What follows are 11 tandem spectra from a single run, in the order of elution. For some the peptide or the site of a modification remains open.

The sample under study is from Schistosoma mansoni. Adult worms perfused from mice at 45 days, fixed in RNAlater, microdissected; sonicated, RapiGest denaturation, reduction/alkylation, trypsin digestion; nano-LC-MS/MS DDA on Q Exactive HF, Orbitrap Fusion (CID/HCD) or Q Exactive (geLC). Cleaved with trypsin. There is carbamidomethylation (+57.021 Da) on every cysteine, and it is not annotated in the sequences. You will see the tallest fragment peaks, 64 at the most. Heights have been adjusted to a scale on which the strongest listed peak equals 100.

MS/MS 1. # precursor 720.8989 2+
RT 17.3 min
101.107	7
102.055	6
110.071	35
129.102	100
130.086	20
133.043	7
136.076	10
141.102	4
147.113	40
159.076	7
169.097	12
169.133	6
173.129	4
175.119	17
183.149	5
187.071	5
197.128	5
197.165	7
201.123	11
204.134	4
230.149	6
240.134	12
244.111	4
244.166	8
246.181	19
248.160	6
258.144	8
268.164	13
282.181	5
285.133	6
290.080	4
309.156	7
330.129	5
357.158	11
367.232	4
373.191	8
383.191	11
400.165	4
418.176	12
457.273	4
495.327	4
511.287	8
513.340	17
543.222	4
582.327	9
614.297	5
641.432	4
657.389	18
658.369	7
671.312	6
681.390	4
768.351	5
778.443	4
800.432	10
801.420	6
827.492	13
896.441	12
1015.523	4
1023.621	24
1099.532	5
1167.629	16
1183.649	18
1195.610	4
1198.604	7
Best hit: KECPVGEKPAVVK, almost certain
Annotation:
101.107	7 a1
102.055	6 imm(E)
110.071	35 unknown
129.102	100 y1-H2O
130.086	20 y1-NH3
133.043	7 imm(C(cam))
136.076	10 unknown
141.102	4 unknown
147.113	40 y1
159.076	7 unknown
169.097	12 unknown
169.133	6 unknown
173.129	4 unknown
175.119	17 unknown
183.149	5 unknown
187.071	5 unknown
197.128	5 unknown
197.165	7 unknown
201.123	11 unknown
204.134	4 unknown
230.149	6 a2
240.134	12 b2-H2O
244.111	4 unknown
244.166	8 unknown
246.181	19 y2
248.160	6 unknown
258.144	8 b2
268.164	13 internal-PAV
282.181	5 unknown
285.133	6 unknown
290.080	4 unknown
309.156	7 unknown
330.129	5 unknown
357.158	11 internal-CPV
367.232	4 internal-PAVV
373.191	8 unknown
383.191	11 internal-PVGE
400.165	4 b3-H2O
418.176	12 b3
457.273	4 unknown
495.327	4 unknown
511.287	8 internal-PVGEK
513.340	17 y5
543.222	4 unknown
582.327	9 unknown
614.297	5 b5
641.432	4 y6
657.389	18 unknown
658.369	7 unknown
671.312	6 b6
681.390	4 unknown
768.351	5 unknown
778.443	4 unknown
800.432	10 unknown
801.420	6 unknown
827.492	13 y8
896.441	12 unknown
1015.523	4 unknown
1023.621	24 y10
1099.532	5 unknown
1167.629	16 unknown
1183.649	18 y11
1195.610	4 b11
1198.604	7 unknown

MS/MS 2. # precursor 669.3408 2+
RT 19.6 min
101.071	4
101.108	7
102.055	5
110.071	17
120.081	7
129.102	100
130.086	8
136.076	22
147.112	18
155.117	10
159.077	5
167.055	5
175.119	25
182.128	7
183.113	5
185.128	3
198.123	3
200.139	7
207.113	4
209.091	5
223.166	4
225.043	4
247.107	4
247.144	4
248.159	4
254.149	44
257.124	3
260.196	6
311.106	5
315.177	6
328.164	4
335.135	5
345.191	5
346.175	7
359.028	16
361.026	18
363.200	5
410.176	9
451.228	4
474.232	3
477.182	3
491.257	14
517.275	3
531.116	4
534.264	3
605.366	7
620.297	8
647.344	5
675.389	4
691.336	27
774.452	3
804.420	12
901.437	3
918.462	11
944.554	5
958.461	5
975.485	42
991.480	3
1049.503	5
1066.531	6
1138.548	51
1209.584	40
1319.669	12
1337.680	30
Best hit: KAYGNLAEQSTR, almost certain
Annotation:
101.071	4 imm(Q)
101.108	7 a1
102.055	5 imm(E)
110.071	17 unknown
120.081	7 unknown
129.102	100 unknown
130.086	8 unknown
136.076	22 imm(Y)
147.112	18 unknown
155.117	10 unknown
159.077	5 unknown
167.055	5 unknown
175.119	25 y1
182.128	7 b2-H2O
183.113	5 b2-NH3
185.128	3 internal-LA
198.123	3 unknown
200.139	7 b2
207.113	4 unknown
209.091	5 unknown
223.166	4 unknown
225.043	4 unknown
247.107	4 unknown
247.144	4 unknown
248.159	4 unknown
254.149	44 unknown
257.124	3 unknown
260.196	6 unknown
311.106	5 unknown
315.177	6 b6-H2O++
328.164	4 unknown
335.135	5 internal-YGN
345.191	5 b3-H2O
346.175	7 y6++
359.028	16 unknown
361.026	18 unknown
363.200	5 b3
410.176	9 unknown
451.228	4 unknown
474.232	3 y4-NH3
477.182	3 unknown
491.257	14 y4
517.275	3 unknown
531.116	4 unknown
534.264	3 b5
605.366	7 unknown
620.297	8 y5
647.344	5 b6
675.389	4 unknown
691.336	27 y6
774.452	3 unknown
804.420	12 y7
901.437	3 y8-NH3
918.462	11 y8
944.554	5 unknown
958.461	5 b9-NH3
975.485	42 b9
991.480	3 unknown
1049.503	5 unknown
1066.531	6 unknown
1138.548	51 y10
1209.584	40 y11
1319.669	12 unknown
1337.680	30 prec

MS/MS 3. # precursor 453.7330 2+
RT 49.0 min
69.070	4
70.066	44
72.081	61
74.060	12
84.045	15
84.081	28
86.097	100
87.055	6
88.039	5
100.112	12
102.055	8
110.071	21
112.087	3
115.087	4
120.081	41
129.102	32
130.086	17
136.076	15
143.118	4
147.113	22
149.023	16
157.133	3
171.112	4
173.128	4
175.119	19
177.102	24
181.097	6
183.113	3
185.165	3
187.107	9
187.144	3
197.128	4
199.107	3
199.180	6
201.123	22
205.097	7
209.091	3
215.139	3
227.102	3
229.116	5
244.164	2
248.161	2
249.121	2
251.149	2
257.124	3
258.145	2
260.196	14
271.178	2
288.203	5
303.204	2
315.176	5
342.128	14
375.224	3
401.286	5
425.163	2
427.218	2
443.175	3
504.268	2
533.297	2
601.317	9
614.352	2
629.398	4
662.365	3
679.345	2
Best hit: GFTPEDIK, almost certain
Annotation:
69.070	4 unknown
70.066	44 imm(P)
72.081	61 unknown
74.060	12 imm(T)
84.045	15 imm(E-H2O)
84.081	28 imm(K-NH3)
86.097	100 imm(L/I)
87.055	6 unknown
88.039	5 imm(D)
100.112	12 unknown
102.055	8 imm(E)
110.071	21 unknown
112.087	3 unknown
115.087	4 unknown
120.081	41 imm(F)
129.102	32 y1-H2O
130.086	17 y1-NH3
136.076	15 unknown
143.118	4 unknown
147.113	22 y1
149.023	16 unknown
157.133	3 unknown
171.112	4 internal-TP-CO
173.128	4 unknown
175.119	19 unknown
177.102	24 a2
181.097	6 internal-TP-H2O
183.113	3 unknown
185.165	3 unknown
187.107	9 unknown
187.144	3 unknown
197.128	4 unknown
199.107	3 internal-TP
199.180	6 unknown
201.123	22 internal-DI-CO
205.097	7 b2
209.091	3 internal-PE-H2O
215.139	3 unknown
227.102	3 internal-PE
229.116	5 internal-DI
244.164	2 unknown
248.161	2 unknown
249.121	2 internal-FT
251.149	2 unknown
257.124	3 unknown
258.145	2 unknown
260.196	14 y2
271.178	2 unknown
288.203	5 unknown
303.204	2 unknown
315.176	5 unknown
342.128	14 internal-PED
375.224	3 y3
401.286	5 unknown
425.163	2 unknown
427.218	2 unknown
443.175	3 internal-TPED
504.268	2 y4
533.297	2 unknown
601.317	9 y5
614.352	2 unknown
629.398	4 unknown
662.365	3 unknown
679.345	2 unknown

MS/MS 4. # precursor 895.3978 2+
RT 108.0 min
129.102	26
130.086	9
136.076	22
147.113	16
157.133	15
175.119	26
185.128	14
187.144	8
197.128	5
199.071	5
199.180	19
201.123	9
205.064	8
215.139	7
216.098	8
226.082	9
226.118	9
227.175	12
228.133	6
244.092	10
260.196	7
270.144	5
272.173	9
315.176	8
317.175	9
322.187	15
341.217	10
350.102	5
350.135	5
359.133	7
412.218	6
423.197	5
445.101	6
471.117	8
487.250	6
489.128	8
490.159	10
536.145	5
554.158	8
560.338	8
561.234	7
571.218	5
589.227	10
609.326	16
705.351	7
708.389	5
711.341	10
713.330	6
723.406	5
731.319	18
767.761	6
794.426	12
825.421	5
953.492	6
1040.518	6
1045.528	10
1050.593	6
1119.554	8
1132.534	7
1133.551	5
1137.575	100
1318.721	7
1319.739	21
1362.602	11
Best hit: M(ox)GSM(ox)DVPSTGSVSDFLK, highly likely
Annotation:
129.102	26 y1-H2O
130.086	9 y1-NH3
136.076	22 unknown
147.113	16 y1
157.133	15 unknown
175.119	26 unknown
185.128	14 unknown
187.144	8 unknown
197.128	5 unknown
199.071	5 unknown
199.180	19 unknown
201.123	9 unknown
205.064	8 b2
215.139	7 unknown
216.098	8 unknown
226.082	9 unknown
226.118	9 unknown
227.175	12 unknown
228.133	6 unknown
244.092	10 unknown
260.196	7 y2
270.144	5 unknown
272.173	9 unknown
315.176	8 unknown
317.175	9 unknown
322.187	15 unknown
341.217	10 unknown
350.102	5 internal-SM(ox)D
350.135	5 internal-SDF
359.133	7 unknown
412.218	6 unknown
423.197	5 unknown
445.101	6 unknown
471.117	8 unknown
487.250	6 unknown
489.128	8 unknown
490.159	10 b5-CH4SO
536.145	5 b5-H2O
554.158	8 b5
560.338	8 unknown
561.234	7 unknown
571.218	5 unknown
589.227	10 b6-CH4SO
609.326	16 y5
705.351	7 unknown
708.389	5 y6
711.341	10 unknown
713.330	6 unknown
723.406	5 unknown
731.319	18 unknown
767.761	6 unknown
794.426	12 unknown
825.421	5 unknown
953.492	6 y9
1040.518	6 y10
1045.528	10 unknown
1050.593	6 unknown
1119.554	8 unknown
1132.534	7 unknown
1133.551	5 unknown
1137.575	100 y11
1318.721	7 unknown
1319.739	21 unknown
1362.602	11 unknown

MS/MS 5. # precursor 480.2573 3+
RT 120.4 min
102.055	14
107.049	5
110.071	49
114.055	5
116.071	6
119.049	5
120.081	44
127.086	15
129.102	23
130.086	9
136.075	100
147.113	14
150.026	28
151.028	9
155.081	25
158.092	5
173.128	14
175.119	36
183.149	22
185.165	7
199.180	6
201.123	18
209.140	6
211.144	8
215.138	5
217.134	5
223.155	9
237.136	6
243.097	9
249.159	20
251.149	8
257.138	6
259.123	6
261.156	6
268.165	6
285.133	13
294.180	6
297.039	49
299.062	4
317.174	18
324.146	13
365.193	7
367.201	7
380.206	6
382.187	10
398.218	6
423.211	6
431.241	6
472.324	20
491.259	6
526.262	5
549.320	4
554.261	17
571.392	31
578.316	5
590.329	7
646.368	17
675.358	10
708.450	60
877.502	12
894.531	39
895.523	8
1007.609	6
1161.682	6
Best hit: KYDFPLPFHFK, almost certain
Annotation:
102.055	14 unknown
107.049	5 unknown
110.071	49 imm(H)
114.055	5 unknown
116.071	6 unknown
119.049	5 unknown
120.081	44 imm(F)
127.086	15 unknown
129.102	23 y1-H2O
130.086	9 y1-NH3
136.075	100 imm(Y)
147.113	14 y1
150.026	28 unknown
151.028	9 unknown
155.081	25 unknown
158.092	5 unknown
173.128	14 unknown
175.119	36 unknown
183.149	22 unknown
185.165	7 unknown
199.180	6 unknown
201.123	18 unknown
209.140	6 unknown
211.144	8 unknown
215.138	5 unknown
217.134	5 unknown
223.155	9 unknown
237.136	6 unknown
243.097	9 unknown
249.159	20 unknown
251.149	8 unknown
257.138	6 unknown
259.123	6 unknown
261.156	6 unknown
268.165	6 unknown
285.133	13 unknown
294.180	6 y2
297.039	49 unknown
299.062	4 unknown
317.174	18 unknown
324.146	13 unknown
365.193	7 unknown
367.201	7 unknown
380.206	6 unknown
382.187	10 internal-PFH
398.218	6 unknown
423.211	6 unknown
431.241	6 y3
472.324	20 unknown
491.259	6 unknown
526.262	5 a4
549.320	4 unknown
554.261	17 b4
571.392	31 unknown
578.316	5 y4
590.329	7 unknown
646.368	17 unknown
675.358	10 y5
708.450	60 unknown
877.502	12 unknown
894.531	39 unknown
895.523	8 unknown
1007.609	6 unknown
1161.682	6 unknown
Probably mixed in: IYGPIWHVVVVR, 3+, precursor 479.95. Ions: 175.119 is y1 | 472.324 is y4 | 571.392 is y5 | 708.450 is y6 | 894.531 is y7 | 1007.609 is y8

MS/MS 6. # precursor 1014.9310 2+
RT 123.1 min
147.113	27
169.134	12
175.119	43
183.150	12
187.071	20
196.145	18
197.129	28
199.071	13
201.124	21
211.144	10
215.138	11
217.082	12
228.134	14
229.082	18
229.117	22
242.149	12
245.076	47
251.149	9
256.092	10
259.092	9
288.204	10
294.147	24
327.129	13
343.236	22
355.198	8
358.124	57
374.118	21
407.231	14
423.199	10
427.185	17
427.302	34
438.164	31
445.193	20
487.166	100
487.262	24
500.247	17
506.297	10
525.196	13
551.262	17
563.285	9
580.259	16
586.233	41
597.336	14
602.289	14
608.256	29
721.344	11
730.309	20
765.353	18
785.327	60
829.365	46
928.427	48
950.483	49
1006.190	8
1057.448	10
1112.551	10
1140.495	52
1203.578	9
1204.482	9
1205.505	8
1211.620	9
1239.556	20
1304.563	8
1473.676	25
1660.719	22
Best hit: QIGESFVM(ox)EYYDTM(ox)QR, highly likely
Annotation:
147.113	27 unknown
169.134	12 unknown
175.119	43 y1
183.150	12 unknown
187.071	20 unknown
196.145	18 unknown
197.129	28 unknown
199.071	13 unknown
201.124	21 unknown
211.144	10 unknown
215.138	11 unknown
217.082	12 unknown
228.134	14 unknown
229.082	18 unknown
229.117	22 unknown
242.149	12 b2
245.076	47 unknown
251.149	9 unknown
256.092	10 unknown
259.092	9 unknown
288.204	10 unknown
294.147	24 unknown
327.129	13 unknown
343.236	22 unknown
355.198	8 unknown
358.124	57 unknown
374.118	21 unknown
407.231	14 unknown
423.199	10 unknown
427.185	17 unknown
427.302	34 unknown
438.164	31 unknown
445.193	20 unknown
487.166	100 unknown
487.262	24 y4-CH4SO
500.247	17 unknown
506.297	10 unknown
525.196	13 unknown
551.262	17 y4
563.285	9 unknown
580.259	16 unknown
586.233	41 unknown
597.336	14 unknown
602.289	14 y5-CH4SO
608.256	29 unknown
721.344	11 unknown
730.309	20 unknown
765.353	18 y6-CH4SO
785.327	60 unknown
829.365	46 y6
928.427	48 unknown
950.483	49 unknown
1006.190	8 unknown
1057.448	10 unknown
1112.551	10 unknown
1140.495	52 unknown
1203.578	9 unknown
1204.482	9 unknown
1205.505	8 unknown
1211.620	9 unknown
1239.556	20 unknown
1304.563	8 unknown
1473.676	25 unknown
1660.719	22 unknown

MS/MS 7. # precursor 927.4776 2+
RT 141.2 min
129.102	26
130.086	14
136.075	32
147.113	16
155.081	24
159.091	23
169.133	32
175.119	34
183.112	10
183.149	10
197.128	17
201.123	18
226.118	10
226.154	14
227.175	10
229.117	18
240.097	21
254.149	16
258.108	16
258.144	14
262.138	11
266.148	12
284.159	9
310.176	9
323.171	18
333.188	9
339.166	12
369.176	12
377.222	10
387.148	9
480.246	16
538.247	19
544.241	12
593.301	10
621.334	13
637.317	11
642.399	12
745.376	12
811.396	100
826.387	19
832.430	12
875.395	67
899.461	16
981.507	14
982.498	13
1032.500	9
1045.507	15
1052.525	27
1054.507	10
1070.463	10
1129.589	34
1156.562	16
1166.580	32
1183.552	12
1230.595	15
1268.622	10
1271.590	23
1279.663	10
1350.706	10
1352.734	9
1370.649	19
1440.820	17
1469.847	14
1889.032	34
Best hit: GPVSVAINAGLPSFSM(ox)YK, highly likely
Annotation:
129.102	26 y1-H2O
130.086	14 y1-NH3
136.075	32 imm(Y)
147.113	16 y1
155.081	24 b2
159.091	23 unknown
169.133	32 unknown
175.119	34 unknown
183.112	10 unknown
183.149	10 unknown
197.128	17 unknown
201.123	18 unknown
226.118	10 unknown
226.154	14 a3
227.175	10 unknown
229.117	18 unknown
240.097	21 unknown
254.149	16 b3
258.108	16 unknown
258.144	14 internal-SVA
262.138	11 unknown
266.148	12 internal-PVS-H2O
284.159	9 internal-PVS
310.176	9 y2
323.171	18 b4-H2O
333.188	9 unknown
339.166	12 unknown
369.176	12 unknown
377.222	10 unknown
387.148	9 unknown
480.246	16 y4-CH4SO
538.247	19 unknown
544.241	12 y4
593.301	10 unknown
621.334	13 unknown
637.317	11 unknown
642.399	12 unknown
745.376	12 unknown
811.396	100 y7-CH4SO
826.387	19 unknown
832.430	12 unknown
875.395	67 y7
899.461	16 unknown
981.507	14 y9-CH4SO
982.498	13 unknown
1032.500	9 unknown
1045.507	15 y9
1052.525	27 unknown
1054.507	10 unknown
1070.463	10 unknown
1129.589	34 unknown
1156.562	16 unknown
1166.580	32 y11-CH4SO
1183.552	12 unknown
1230.595	15 y11
1268.622	10 unknown
1271.590	23 unknown
1279.663	10 y12-CH4SO
1350.706	10 y13-CH4SO
1352.734	9 unknown
1370.649	19 unknown
1440.820	17 unknown
1469.847	14 unknown
1889.032	34 unknown

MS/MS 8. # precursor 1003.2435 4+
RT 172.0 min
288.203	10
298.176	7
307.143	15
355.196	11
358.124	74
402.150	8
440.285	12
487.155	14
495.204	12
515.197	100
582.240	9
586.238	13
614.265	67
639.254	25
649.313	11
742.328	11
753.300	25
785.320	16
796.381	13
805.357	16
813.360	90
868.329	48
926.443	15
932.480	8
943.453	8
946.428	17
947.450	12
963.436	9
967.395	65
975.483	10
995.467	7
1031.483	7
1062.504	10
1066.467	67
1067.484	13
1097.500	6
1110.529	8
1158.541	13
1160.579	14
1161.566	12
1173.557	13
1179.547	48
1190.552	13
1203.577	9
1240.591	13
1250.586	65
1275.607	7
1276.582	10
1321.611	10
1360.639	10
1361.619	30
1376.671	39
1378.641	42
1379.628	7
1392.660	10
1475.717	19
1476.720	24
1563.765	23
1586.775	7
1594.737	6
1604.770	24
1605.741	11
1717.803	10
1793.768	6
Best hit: TLPISGLPNDHQNVQYLEDGTIEVTDTLSKEEYYK, about even
Annotation:
288.203	10 unknown
298.176	7 unknown
307.143	15 unknown
355.196	11 unknown
358.124	74 unknown
402.150	8 unknown
440.285	12 unknown
487.155	14 unknown
495.204	12 unknown
515.197	100 unknown
582.240	9 unknown
586.238	13 unknown
614.265	67 unknown
639.254	25 unknown
649.313	11 unknown
742.328	11 unknown
753.300	25 unknown
785.320	16 unknown
796.381	13 unknown
805.357	16 unknown
813.360	90 unknown
868.329	48 unknown
926.443	15 unknown
932.480	8 unknown
943.453	8 unknown
946.428	17 unknown
947.450	12 unknown
963.436	9 unknown
967.395	65 unknown
975.483	10 unknown
995.467	7 unknown
1031.483	7 unknown
1062.504	10 unknown
1066.467	67 unknown
1067.484	13 unknown
1097.500	6 unknown
1110.529	8 unknown
1158.541	13 unknown
1160.579	14 y9
1161.566	12 unknown
1173.557	13 unknown
1179.547	48 unknown
1190.552	13 unknown
1203.577	9 b22++
1240.591	13 unknown
1250.586	65 unknown
1275.607	7 y10
1276.582	10 unknown
1321.611	10 unknown
1360.639	10 y23-NH3++
1361.619	30 unknown
1376.671	39 y11
1378.641	42 unknown
1379.628	7 unknown
1392.660	10 unknown
1475.717	19 y12
1476.720	24 y12 iso1
1563.765	23 unknown
1586.775	7 y13-H2O
1594.737	6 unknown
1604.770	24 y13
1605.741	11 unknown
1717.803	10 unknown
1793.768	6 unknown

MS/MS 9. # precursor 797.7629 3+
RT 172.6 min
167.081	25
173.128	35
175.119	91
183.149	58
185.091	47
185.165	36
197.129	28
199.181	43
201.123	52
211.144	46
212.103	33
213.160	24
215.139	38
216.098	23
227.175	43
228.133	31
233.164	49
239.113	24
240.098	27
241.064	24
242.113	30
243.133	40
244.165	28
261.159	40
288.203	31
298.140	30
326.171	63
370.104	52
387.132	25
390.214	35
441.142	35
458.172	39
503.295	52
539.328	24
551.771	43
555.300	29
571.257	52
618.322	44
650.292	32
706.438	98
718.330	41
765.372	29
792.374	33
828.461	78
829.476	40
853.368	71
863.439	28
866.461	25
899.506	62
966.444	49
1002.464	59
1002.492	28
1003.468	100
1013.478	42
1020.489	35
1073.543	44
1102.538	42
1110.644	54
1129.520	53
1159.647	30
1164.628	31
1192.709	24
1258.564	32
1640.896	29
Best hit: QQLSQHSPNVLFLAPIDLGWK, highly likely
Annotation:
167.081	25 unknown
173.128	35 unknown
175.119	91 unknown
183.149	58 unknown
185.091	47 unknown
185.165	36 unknown
197.129	28 unknown
199.181	43 unknown
201.123	52 unknown
211.144	46 unknown
212.103	33 unknown
213.160	24 unknown
215.139	38 unknown
216.098	23 unknown
227.175	43 unknown
228.133	31 unknown
233.164	49 unknown
239.113	24 b2-H2O
240.098	27 b2-NH3
241.064	24 unknown
242.113	30 unknown
243.133	40 unknown
244.165	28 unknown
261.159	40 unknown
288.203	31 unknown
298.140	30 unknown
326.171	63 internal-PID
370.104	52 unknown
387.132	25 unknown
390.214	35 y3
441.142	35 unknown
458.172	39 unknown
503.295	52 y4
539.328	24 unknown
551.771	43 b10-NH3++
555.300	29 unknown
571.257	52 unknown
618.322	44 y5
650.292	32 unknown
706.438	98 unknown
718.330	41 unknown
765.372	29 unknown
792.374	33 b7-NH3
828.461	78 y7
829.476	40 unknown
853.368	71 unknown
863.439	28 unknown
866.461	25 unknown
899.506	62 y8
966.444	49 unknown
1002.464	59 b9-H2O
1002.492	28 unknown
1003.468	100 b9-NH3
1013.478	42 unknown
1020.489	35 b9
1073.543	44 unknown
1102.538	42 b10-NH3
1110.644	54 unknown
1129.520	53 unknown
1159.647	30 y10
1164.628	31 unknown
1192.709	24 unknown
1258.564	32 unknown
1640.896	29 unknown

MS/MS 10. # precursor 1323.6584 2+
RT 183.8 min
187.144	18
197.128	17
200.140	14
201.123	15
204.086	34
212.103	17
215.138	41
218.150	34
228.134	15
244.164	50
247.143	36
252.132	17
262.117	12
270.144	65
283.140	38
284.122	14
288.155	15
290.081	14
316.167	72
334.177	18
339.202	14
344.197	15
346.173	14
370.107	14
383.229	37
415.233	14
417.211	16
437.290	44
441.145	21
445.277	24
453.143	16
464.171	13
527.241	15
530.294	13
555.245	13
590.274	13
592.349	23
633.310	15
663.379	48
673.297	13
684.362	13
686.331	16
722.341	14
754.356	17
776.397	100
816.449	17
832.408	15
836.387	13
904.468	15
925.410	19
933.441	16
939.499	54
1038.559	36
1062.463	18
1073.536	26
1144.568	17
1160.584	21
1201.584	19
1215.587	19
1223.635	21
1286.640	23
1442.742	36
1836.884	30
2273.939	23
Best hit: FVSVTLYGDGAANQGQVFEAFNIAK, highly likely
Annotation:
187.144	18 unknown
197.128	17 unknown
200.140	14 y2-H2O
201.123	15 y2-NH3
204.086	34 unknown
212.103	17 unknown
215.138	41 unknown
218.150	34 y2
228.134	15 unknown
244.164	50 unknown
247.143	36 b2
252.132	17 unknown
262.117	12 unknown
270.144	65 internal-SVT-H2O
283.140	38 unknown
284.122	14 unknown
288.155	15 internal-SVT
290.081	14 unknown
316.167	72 b3-H2O
334.177	18 b3
339.202	14 unknown
344.197	15 unknown
346.173	14 unknown
370.107	14 unknown
383.229	37 unknown
415.233	14 b4-H2O
417.211	16 unknown
437.290	44 unknown
441.145	21 unknown
445.277	24 y4
453.143	16 unknown
464.171	13 unknown
527.241	15 unknown
530.294	13 unknown
555.245	13 unknown
590.274	13 unknown
592.349	23 y5
633.310	15 unknown
663.379	48 y6
673.297	13 unknown
684.362	13 unknown
686.331	16 unknown
722.341	14 unknown
754.356	17 unknown
776.397	100 unknown
816.449	17 unknown
832.408	15 unknown
836.387	13 unknown
904.468	15 unknown
925.410	19 unknown
933.441	16 unknown
939.499	54 y8
1038.559	36 y9
1062.463	18 unknown
1073.536	26 unknown
1144.568	17 unknown
1160.584	21 unknown
1201.584	19 unknown
1215.587	19 unknown
1223.635	21 y11
1286.640	23 unknown
1442.742	36 unknown
1836.884	30 y18
2273.939	23 unknown

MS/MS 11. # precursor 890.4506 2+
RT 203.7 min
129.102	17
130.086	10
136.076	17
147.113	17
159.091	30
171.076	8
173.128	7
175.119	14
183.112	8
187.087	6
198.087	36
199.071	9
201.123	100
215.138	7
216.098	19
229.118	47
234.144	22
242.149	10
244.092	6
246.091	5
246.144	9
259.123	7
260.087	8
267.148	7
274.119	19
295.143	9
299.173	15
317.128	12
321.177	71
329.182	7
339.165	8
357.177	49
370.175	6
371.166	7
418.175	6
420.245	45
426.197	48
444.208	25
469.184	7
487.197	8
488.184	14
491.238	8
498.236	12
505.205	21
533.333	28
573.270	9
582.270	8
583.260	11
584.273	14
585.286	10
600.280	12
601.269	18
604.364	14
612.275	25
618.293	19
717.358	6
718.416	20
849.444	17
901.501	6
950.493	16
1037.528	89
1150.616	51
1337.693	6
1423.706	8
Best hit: DLQSWISTMNALVSSK, almost certain
Annotation:
129.102	17 y1-H2O
130.086	10 y1-NH3
136.076	17 unknown
147.113	17 y1
159.091	30 imm(W)
171.076	8 unknown
173.128	7 unknown
175.119	14 unknown
183.112	8 unknown
187.087	6 unknown
198.087	36 internal-QS-H2O
199.071	9 unknown
201.123	100 a2
215.138	7 unknown
216.098	19 internal-QS
229.118	47 b2
234.144	22 y2
242.149	10 internal-LQ
244.092	6 unknown
246.091	5 internal-MN
246.144	9 unknown
259.123	7 unknown
260.087	8 unknown
267.148	7 unknown
274.119	19 internal-SW
295.143	9 unknown
299.173	15 internal-NAL
317.128	12 internal-MNA
321.177	71 y3
329.182	7 a3
339.165	8 b3-H2O
357.177	49 b3
370.175	6 unknown
371.166	7 unknown
418.175	6 internal-TMNA
420.245	45 y4
426.197	48 b4-H2O
444.208	25 b4
469.184	7 unknown
487.197	8 unknown
488.184	14 unknown
491.238	8 unknown
498.236	12 unknown
505.205	21 unknown
533.333	28 y5
573.270	9 unknown
582.270	8 unknown
583.260	11 unknown
584.273	14 unknown
585.286	10 unknown
600.280	12 unknown
601.269	18 unknown
604.364	14 y6
612.275	25 b5-H2O
618.293	19 unknown
717.358	6 unknown
718.416	20 y7
849.444	17 y8
901.501	6 unknown
950.493	16 y9
1037.528	89 y10
1150.616	51 y11
1337.693	6 unknown
1423.706	8 y13